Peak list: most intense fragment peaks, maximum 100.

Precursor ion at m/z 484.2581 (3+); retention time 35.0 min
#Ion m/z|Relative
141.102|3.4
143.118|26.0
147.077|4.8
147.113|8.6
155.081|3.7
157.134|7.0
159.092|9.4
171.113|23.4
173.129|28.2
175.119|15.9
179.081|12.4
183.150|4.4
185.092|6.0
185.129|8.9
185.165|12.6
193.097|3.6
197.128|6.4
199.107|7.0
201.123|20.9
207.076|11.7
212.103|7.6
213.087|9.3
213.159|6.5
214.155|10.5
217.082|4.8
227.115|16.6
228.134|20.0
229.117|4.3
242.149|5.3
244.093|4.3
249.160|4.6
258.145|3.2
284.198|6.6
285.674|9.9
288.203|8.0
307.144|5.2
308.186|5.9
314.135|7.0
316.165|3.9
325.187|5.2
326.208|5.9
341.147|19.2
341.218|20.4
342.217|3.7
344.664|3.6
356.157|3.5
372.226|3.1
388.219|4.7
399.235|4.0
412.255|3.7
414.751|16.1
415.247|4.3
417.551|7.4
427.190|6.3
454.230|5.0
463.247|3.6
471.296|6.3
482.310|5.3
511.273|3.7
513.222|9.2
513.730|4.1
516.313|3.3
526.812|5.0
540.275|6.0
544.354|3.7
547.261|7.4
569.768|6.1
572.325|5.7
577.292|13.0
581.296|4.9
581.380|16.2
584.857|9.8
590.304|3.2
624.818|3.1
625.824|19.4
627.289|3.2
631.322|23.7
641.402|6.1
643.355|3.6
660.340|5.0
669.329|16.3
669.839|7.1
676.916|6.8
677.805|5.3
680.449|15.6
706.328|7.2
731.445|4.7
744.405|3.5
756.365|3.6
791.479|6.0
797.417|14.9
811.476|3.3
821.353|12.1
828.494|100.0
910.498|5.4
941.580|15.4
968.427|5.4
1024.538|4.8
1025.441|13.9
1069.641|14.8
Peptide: ISPDQIKELAEHA
Certainty: 0.99
Formula: C63H103N17O22
Theoretical neutral mass: 1449.7464 Da
Error: +4.2 ppm
Intensity explained: 18%
Bonds covered: 9 of 12
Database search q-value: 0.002
Peak labels:
173.129: a2
201.123: b2
227.115: y2
356.157: y3
417.551: y11^3
427.190: y4
511.273: y9-NH3^2
540.275: y5
577.292: y10^2
625.824: y11^2
660.340: y12-H2O^2
669.329: y6
797.417: y7
910.498: y8

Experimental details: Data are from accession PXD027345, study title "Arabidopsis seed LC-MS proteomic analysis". The sample was sourced from Arabidopsis thaliana. Sample conditions: strain: Columbia-0; material: germinating seeds; genotype: wild type; extract: total protein, chloroform/methanol precipitation, tryptic digest. Proteolytic enzyme: trypsin. Run on Q Exactive HF, fragmented with HCD.